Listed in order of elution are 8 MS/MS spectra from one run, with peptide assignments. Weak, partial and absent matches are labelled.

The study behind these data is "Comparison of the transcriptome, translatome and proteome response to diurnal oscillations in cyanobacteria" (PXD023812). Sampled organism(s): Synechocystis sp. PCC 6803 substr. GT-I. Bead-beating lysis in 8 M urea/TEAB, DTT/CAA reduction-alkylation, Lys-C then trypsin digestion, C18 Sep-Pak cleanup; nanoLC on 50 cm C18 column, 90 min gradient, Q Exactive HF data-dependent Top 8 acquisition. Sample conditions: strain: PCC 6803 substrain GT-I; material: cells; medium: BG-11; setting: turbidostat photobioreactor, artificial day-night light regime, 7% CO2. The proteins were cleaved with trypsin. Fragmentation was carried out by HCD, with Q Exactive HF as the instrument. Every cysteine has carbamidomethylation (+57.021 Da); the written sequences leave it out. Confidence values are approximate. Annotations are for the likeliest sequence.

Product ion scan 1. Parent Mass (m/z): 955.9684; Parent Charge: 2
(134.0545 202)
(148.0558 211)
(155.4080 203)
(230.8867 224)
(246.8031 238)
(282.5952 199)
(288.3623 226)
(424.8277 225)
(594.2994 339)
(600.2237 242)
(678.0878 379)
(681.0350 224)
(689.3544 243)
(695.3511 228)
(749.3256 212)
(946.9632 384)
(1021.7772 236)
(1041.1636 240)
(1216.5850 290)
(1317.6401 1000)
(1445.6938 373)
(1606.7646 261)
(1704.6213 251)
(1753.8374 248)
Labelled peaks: 689.3544 y6; 1216.5850 y12; 1317.6401 y13; 1445.6938 y14; 594.2994 b6; 695.3511 b7; 946.9632 prec-H2O 2+
ID: SAVAHQTGNLAGDSAN[Deamidated]QLR
Estimated probability: 40%
Next best: SAVAHQTGNLAGDSANQ[Deamidated]LR (confidence 10%); other (confidence 50%)

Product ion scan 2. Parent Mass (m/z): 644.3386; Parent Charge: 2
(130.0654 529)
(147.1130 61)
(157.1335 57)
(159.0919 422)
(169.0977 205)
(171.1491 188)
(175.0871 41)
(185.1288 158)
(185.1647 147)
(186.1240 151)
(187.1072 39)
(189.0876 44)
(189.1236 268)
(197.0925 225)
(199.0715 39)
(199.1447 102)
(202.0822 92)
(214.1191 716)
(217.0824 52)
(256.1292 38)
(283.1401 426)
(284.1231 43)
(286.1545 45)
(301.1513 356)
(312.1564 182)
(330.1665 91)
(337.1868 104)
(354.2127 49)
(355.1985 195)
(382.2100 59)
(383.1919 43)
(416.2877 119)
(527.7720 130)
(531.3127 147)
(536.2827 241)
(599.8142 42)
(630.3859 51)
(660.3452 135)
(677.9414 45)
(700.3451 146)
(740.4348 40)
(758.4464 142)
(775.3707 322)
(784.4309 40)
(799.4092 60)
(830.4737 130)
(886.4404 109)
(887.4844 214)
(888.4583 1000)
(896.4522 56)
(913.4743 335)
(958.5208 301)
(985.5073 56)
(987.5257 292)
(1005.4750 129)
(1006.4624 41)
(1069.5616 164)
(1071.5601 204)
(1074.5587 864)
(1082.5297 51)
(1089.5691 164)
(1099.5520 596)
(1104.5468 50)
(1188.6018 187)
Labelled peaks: 189.1236 y2; 660.3452 y5; 775.3707 y6; 888.4583 y7; 987.5257 y8; 1074.5587 y9; 1188.6018 y10; 214.1191 b2; 301.1513 b3; 784.4309 b7; 913.4743 b8; 1099.5520 b9; 599.8142 b10 2+; 197.0925 b2-NH3; 283.1401 b3-H2O; 284.1231 b3-NH3; 382.2100 b4-H2O; 383.1919 b4-NH3; 896.4522 b8-NH3; 1082.5297 b9-NH3; 186.1240 a2; 1071.5601 a9; 169.0977 int SV-H2O; 187.1072 int SV; 202.0822 int NS; 286.1545 int WV; 159.0919 W immonium
ID: VNSVIDREWVA
Estimated probability: 99%
PTMs: none
Molecular formula: C57H90N16O18
Monoisotopic mass: 1286.6619 Da
Cleavages seen: 10 of 10
Species: Synechocystis sp.

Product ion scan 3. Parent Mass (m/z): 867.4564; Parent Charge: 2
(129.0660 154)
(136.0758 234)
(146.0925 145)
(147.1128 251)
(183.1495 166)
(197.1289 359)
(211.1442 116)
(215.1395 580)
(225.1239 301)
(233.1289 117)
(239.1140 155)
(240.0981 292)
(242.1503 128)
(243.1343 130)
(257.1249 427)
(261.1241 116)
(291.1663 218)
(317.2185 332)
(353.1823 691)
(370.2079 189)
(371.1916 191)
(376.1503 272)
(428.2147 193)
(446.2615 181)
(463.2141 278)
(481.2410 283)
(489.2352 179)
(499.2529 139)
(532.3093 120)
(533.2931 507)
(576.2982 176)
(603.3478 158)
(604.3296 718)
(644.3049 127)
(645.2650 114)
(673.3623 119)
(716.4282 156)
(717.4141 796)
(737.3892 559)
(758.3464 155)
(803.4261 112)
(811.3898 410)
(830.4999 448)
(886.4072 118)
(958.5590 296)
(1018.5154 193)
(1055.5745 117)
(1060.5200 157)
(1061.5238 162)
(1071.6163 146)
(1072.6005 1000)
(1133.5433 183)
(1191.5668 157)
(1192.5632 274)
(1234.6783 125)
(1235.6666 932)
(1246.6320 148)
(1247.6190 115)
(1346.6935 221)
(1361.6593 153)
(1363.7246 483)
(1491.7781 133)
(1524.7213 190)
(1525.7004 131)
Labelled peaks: 147.1128 y1; 317.2185 y3; 446.2615 y4; 533.2931 y5; 604.3296 y6; 717.4141 y7; 830.4999 y8; 958.5590 y9; 1072.6005 y10; 1235.6666 y11; 1363.7246 y12; 1491.7781 y13; 243.1343 b2; 371.1916 b3; 499.2529 b4; 1055.5745 y10-NH3; 1346.6935 y12-NH3; 673.3623 y12-H2O 2+; 737.3892 y13-H2O 2+; 225.1239 b2-H2O; 353.1823 b3-H2O; 481.2410 b4-H2O; 644.3049 b5-H2O; 758.3464 b6-H2O; 886.4072 b7-H2O; 215.1395 a2; 242.1503 int IQ; 257.1249 int QQ; 370.2079 int IQQ; 136.0758 Y immonium
ID: EIQQYNQILASQ[Deamidated]GLK
Estimated probability: 99%
PTMs: deamidation on Q12
Molecular formula: C76H124N20O26
Monoisotopic mass: 1732.8996 Da
Cleavages seen: 12 of 14
Species: Synechocystis sp.

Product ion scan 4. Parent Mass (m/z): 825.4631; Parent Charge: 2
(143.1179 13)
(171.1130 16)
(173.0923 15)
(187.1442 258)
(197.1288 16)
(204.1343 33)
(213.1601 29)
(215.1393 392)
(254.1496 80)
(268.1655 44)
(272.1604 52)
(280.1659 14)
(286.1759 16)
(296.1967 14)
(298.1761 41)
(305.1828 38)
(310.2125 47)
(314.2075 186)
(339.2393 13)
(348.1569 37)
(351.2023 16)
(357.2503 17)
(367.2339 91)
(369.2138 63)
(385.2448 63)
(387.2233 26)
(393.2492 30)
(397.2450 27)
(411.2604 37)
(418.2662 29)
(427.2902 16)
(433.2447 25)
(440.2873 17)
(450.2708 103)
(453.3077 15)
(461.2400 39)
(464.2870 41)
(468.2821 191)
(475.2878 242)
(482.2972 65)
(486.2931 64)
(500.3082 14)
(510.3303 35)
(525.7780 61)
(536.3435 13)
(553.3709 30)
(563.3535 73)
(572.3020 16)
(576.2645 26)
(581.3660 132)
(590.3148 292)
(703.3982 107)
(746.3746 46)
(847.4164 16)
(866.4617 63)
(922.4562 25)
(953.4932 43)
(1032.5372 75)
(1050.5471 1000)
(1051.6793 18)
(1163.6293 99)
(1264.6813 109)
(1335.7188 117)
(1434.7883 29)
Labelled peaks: 204.1343 y2; 305.1828 y3; 418.2662 y4; 475.2878 y5; 590.3148 y6; 703.3982 y7; 866.4617 y8; 953.4932 y9; 1050.5471 y10; 525.7780 y10 2+; 1163.6293 y11; 1264.6813 y12; 1335.7188 y13; 1434.7883 y14; 215.1393 b2; 314.2075 b3; 385.2448 b4; 486.2931 b5; 572.3020 y6-H2O; 1032.5372 y10-H2O; 197.1288 b2-H2O; 296.1967 b3-H2O; 367.2339 b4-H2O; 468.2821 b5-H2O; 581.3660 b6-H2O; 187.1442 a2; 357.2503 a4; 143.1179 int VA-CO; 171.1130 int VA; 173.0923 int AT; 213.1601 int LV; 254.1496 int VAT-H2O; 268.1655 int ATL-H2O; 272.1604 int VAT; 280.1659 int LPS-H2O; 286.1759 int ATL; 298.1761 int LPS; 348.1569 int PSY; 461.2400 int LPSY; 576.2645 int PSYLN[Deamidated]
ID: TLVATLPSYLN[Deamidated]GLTGK isolated at M+1
Estimated probability: 90%
PTMs: deamidation on N11
Molecular formula: C75H125N17O24
Monoisotopic mass: 1647.9083 Da
Cleavages seen: 13 of 15
Species: Synechocystis sp.

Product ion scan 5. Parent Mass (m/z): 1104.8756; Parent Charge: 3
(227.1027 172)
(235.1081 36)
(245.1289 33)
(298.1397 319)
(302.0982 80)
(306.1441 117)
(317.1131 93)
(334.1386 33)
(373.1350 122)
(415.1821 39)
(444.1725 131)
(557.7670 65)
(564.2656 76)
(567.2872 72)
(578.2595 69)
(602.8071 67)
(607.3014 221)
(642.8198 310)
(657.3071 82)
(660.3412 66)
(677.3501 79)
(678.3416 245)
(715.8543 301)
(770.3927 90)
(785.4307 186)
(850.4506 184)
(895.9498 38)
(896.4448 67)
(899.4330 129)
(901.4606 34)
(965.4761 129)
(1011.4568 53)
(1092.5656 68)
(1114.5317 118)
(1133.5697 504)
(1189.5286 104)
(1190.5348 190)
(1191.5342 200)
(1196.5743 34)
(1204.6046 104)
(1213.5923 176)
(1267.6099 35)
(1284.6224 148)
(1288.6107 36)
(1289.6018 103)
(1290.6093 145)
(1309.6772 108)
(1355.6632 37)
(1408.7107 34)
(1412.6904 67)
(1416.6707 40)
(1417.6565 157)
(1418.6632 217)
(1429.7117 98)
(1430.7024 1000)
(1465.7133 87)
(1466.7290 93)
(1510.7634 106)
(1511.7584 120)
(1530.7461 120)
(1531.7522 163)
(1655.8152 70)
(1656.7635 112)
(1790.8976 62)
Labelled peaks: 850.4506 y8; 965.4761 y9; 1133.5697 y11; 567.2872 y11 2+; 1204.6046 y12; 602.8071 y12 2+; 1430.7024 y14; 715.8543 y14 2+; 657.3071 b6; 770.3927 b7; 899.4330 b8; 1114.5317 b10; 1213.5923 b11; 1284.6224 b12; 1355.6632 b13; 1656.7635 b16; 1412.6904 y14-H2O; 1196.5743 b11-NH3; 1267.6099 b12-NH3; 1408.7107 b14-H2O; 227.1027 int PE; 298.1397 int PEA; 302.0982 int ADD; 373.1350 int AADD; 415.1821 int ADDL
ID: TPETDLLETNVAAADDLIPEAPAN[Deamidated]TTLDTTAK
Estimated probability: 85%
Next best: other (confidence 15%)
PTMs: deamidation on N24
Molecular formula: C141H230N34O57
Monoisotopic mass: 3311.6144 Da
Cleavages seen: 13 of 31
Species: Synechocystis sp.

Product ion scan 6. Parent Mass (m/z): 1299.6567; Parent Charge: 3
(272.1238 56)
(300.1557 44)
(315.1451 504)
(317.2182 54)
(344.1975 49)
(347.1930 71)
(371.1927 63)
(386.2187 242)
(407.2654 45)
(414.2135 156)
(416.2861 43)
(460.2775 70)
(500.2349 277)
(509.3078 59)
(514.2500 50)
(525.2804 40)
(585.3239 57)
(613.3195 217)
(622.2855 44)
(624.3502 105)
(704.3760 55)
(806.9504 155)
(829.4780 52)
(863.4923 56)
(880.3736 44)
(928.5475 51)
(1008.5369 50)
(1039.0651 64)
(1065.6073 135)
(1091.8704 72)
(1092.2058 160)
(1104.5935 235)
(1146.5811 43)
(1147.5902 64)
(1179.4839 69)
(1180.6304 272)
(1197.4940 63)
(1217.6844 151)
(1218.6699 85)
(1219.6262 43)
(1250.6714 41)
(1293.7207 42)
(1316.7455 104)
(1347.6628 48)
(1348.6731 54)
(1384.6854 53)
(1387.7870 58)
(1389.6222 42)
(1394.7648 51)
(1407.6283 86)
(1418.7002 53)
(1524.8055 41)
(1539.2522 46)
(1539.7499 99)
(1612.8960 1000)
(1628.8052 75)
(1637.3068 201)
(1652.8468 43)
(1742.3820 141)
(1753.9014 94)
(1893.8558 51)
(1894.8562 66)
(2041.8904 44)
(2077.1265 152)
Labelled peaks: 347.1930 y3; 460.2775 y4; 829.4780 y7; 928.5475 y8; 1065.6073 y9; 1180.6304 y10; 1293.7207 y11; 1394.7648 y12; 1652.8468 y14; 1753.9014 y15; 2077.1265 y18; 1039.0651 y18 2+; 1539.2522 y26 2+; 1637.3068 y28 2+; 1742.3820 y30 2+; 315.1451 b3; 414.2135 b4; 624.3502 b6; 1628.8052 y28-NH3 2+; 386.2187 a4; 344.1975 int PVF; 407.2654 int VPIP; 622.2855 int PVFYD; 1539.7499 y26 2+ isotope
ID: AWGVPIPVFYDEETSEPLLTEETIN[Deamidated]HVQQIIAEK
Estimated probability: 90%
PTMs: deamidation on N25
Molecular formula: C178H270N40O58
Monoisotopic mass: 3895.9408 Da
Cleavages seen: 15 of 33
Species: Synechocystis sp.

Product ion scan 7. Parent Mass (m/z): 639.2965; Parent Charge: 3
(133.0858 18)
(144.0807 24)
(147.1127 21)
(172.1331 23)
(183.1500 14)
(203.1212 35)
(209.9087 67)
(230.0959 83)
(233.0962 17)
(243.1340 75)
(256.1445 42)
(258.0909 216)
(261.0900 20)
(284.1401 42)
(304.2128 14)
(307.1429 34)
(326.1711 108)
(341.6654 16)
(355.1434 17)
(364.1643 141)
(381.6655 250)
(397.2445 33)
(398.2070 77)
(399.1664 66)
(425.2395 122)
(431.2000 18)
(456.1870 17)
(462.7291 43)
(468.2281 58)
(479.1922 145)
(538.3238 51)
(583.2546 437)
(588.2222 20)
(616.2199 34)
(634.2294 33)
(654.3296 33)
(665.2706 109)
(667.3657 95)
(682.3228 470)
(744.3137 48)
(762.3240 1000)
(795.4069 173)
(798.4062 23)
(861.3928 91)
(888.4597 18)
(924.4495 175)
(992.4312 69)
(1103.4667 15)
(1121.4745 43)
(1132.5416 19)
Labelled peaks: 147.1127 y1; 307.1429 y2; 364.1643 y3; 479.1922 y4; 665.2706 y5; 762.3240 y6; 381.6655 y6 2+; 861.3928 y7; 431.2000 y7 2+; 992.4312 y8; 1121.4745 y9; 258.0909 b2; 355.1434 b3; 468.2281 b4; 583.2546 b5; 682.3228 b6; 795.4069 b7; 924.4495 b8; 744.3137 y6-H2O; 1103.4667 y9-H2O; 230.0959 a2; 654.3296 a6; 233.0962 int EM-CO; 243.1340 int LE; 256.1445 int PW-CO; 261.0900 int EM; 284.1401 int PW; 326.1711 int PLD; 399.1664 int PWD; 425.2395 int PLDV; 456.1870 int PWDG; 538.3238 int PLDVL; 616.2199 int PWDGC; 667.3657 int PLDVLE
ID: [Delta:H(2)C(2)]-ACPLDVLEMVPWDGCK
Estimated probability: 90%
PTMs: an acetaldehyde adduct on the N-terminus
Monoisotopic mass: 1914.8678 Da
Cleavages seen: 14 of 15
Species: Synechocystis sp.

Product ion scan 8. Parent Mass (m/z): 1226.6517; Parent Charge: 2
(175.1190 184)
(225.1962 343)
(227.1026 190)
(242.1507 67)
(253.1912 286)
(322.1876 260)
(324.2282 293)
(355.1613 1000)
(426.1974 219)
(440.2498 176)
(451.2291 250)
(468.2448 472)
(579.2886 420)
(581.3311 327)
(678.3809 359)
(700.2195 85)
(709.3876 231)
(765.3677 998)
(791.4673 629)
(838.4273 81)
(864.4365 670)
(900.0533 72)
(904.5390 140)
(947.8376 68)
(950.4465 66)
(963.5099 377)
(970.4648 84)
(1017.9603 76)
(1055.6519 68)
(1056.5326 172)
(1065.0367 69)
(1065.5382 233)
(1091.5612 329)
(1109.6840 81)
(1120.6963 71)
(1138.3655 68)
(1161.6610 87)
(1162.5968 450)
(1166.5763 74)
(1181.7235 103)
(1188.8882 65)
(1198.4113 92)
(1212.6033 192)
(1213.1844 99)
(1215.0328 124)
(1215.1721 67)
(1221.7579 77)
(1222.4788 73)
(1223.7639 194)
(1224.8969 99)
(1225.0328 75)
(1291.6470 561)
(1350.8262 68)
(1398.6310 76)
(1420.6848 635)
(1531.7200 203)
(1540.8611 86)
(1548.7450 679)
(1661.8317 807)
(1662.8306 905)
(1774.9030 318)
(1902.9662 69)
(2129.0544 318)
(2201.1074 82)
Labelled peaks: 175.1190 y1; 322.1876 y2; 451.2291 y3; 579.2886 y4; 765.3677 y5; 864.4365 y6; 963.5099 y7; 1091.5612 y8; 1162.5968 y9; 1291.6470 y10; 1420.6848 y11; 1548.7450 y12; 1661.8317 y13; 1774.9030 y14; 1902.9662 y15; 2129.0544 y17; 1065.0367 y17 2+; 253.1912 b2; 324.2282 b3; 678.3809 b6; 791.4673 b7; 904.5390 b8; 1161.6610 b10; 1531.7200 y12-NH3; 1056.5326 y17-NH3 2+; 225.1962 a2; 227.1026 int PE; 242.1507 int QI; 355.1613 int PEQ; 426.1974 int APEQ; 468.2448 int PEQI; 581.3311 int PEQIL; 709.3876 int PEQILQ; 1662.8306 y13 isotope
ID: [Delta:H(2)C(2)]-LLAPEQILQEEAQVVWQEFR
Estimated probability: 75%
Next best: other (confidence 25%)